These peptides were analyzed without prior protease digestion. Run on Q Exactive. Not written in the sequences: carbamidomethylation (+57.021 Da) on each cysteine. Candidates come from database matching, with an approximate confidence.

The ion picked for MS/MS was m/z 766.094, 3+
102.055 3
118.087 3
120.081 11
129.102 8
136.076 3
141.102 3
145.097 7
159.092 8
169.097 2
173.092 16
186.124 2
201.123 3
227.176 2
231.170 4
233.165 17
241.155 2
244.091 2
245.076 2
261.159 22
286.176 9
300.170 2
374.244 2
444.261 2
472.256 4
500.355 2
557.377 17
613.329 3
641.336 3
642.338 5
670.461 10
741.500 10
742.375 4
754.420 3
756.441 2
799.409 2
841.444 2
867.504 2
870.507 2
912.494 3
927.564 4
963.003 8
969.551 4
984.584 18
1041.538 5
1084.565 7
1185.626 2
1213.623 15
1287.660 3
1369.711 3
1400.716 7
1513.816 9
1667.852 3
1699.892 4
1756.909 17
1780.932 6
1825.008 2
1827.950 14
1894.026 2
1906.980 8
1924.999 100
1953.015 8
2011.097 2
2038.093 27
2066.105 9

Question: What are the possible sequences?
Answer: {"TALWGKVNVDEVGGEALGRLLV": "almost certain"}

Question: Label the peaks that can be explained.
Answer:
- 118.087: y1
- 231.170: y2
- 500.355: y4
- 557.377: y5
- 670.461: y6
- 741.500: y7
- 927.564: y9
- 984.584: y10
- 1825.008: y18
- 2011.097: y19
- 173.092: b2
- 286.176: b3
- 472.256: b4
- 756.441: b7
- 969.551: b9
- 1213.623: b11
- 1369.711: b13
- 1953.015: b19
- 2066.105: b20
- 145.097: a2
- 444.261: a4
- 1185.626: a11
- 244.091: int(GGE)
- 102.055: immonium E
- 159.092: immonium W

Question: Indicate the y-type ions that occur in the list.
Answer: y1, y2, y4, y5, y6, y7, y9, y10, y18 and y19.